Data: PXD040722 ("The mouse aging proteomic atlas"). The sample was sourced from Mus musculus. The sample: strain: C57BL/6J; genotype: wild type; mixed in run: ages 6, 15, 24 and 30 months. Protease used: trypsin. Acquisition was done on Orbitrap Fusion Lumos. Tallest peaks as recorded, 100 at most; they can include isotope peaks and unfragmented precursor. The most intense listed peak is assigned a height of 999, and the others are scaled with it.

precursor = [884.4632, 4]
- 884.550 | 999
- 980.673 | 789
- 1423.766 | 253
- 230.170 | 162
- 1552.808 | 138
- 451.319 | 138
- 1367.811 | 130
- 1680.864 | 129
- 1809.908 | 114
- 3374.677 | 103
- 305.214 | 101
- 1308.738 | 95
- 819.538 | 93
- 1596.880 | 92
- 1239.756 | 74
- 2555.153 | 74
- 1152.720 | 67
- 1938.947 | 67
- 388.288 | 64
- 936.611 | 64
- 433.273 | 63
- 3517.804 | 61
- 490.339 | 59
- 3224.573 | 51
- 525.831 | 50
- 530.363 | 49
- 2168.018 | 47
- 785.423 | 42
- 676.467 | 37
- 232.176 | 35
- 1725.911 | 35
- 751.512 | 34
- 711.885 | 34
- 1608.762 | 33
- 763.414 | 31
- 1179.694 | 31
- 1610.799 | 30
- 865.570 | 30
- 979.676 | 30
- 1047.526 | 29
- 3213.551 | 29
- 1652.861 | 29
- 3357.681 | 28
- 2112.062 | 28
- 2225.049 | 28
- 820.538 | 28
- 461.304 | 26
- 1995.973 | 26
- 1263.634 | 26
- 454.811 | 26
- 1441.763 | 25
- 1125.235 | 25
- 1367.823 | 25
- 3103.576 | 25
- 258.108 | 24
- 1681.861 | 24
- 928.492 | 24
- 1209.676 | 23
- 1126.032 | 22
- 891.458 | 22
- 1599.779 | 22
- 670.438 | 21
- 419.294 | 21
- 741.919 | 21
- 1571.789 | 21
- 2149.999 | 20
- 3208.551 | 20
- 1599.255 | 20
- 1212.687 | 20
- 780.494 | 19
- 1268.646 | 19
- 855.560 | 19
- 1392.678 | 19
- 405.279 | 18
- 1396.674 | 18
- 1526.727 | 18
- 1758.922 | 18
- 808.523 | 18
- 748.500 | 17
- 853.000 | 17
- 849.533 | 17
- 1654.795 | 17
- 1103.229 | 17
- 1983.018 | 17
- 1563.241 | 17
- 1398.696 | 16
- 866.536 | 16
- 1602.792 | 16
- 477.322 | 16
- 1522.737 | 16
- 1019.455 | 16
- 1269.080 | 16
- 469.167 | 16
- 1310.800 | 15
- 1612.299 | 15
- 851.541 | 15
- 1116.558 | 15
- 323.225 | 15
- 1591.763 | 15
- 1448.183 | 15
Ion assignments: y1 +K[TMTpro] 451.319, y3 +PK[TMTpro] 980.673, y5 +GD 1152.720, y6 +S 1239.756, y7 +A 1310.800, y8 +G 1367.811, y9(2+) +D 741.919, y11 +GG 1596.880, y12 +E 1725.911, y14 +QE 1983.018, y15 +E 2112.062, b1 +[TMTpro]-Q 433.273, b2 +K[TMTpro] 865.570, b3 +A 936.611, b4(2+) +N 525.831, b5 +E 1179.694, b6 +E 1308.738, b7 +D 1423.766, b8 +E 1552.808, b9 +Q 1680.864, b10 +E 1809.908, b11 +E 1938.947, b12 +G 1995.973, b14 +GD 2168.018, b15 +G 2225.049, b19 2555.153, y15-H2O(2+) 1047.526, b14-H2O 2149.999, b19-H2O(2+) 1269.080, a1 405.279, a9 1652.861, internal EQ 258.108, internal PK[TMTpro] 530.363, intact tag 305.214, b9+i 1681.861
Assignment: [TMTpro]-QK[TMTpro]ANEEDEQEEGGDGASGDPK[TMTpro]K[TMTpro]
Assignment confidence: 0.99
PTMs: a TMTpro tag on the N-terminus, a TMTpro tag on K2, a TMTpro tag on K21 and a TMTpro tag on K22
Elemental formula: C123[13C]28H244N32[15N]8O55
Calculated monoisotopic mass: 3533.8228 Da
Explained intensity: 51%
Bonds covered: 19 of 21
Protein match: 28 kDa heat- and acid-stable phosphoprotein (Pdap1, Q3UHX2)
Protein positions: 32-53
Neutral mass: 3533.824 Da
Order not shown by the fragments: G18-D19, P20-K21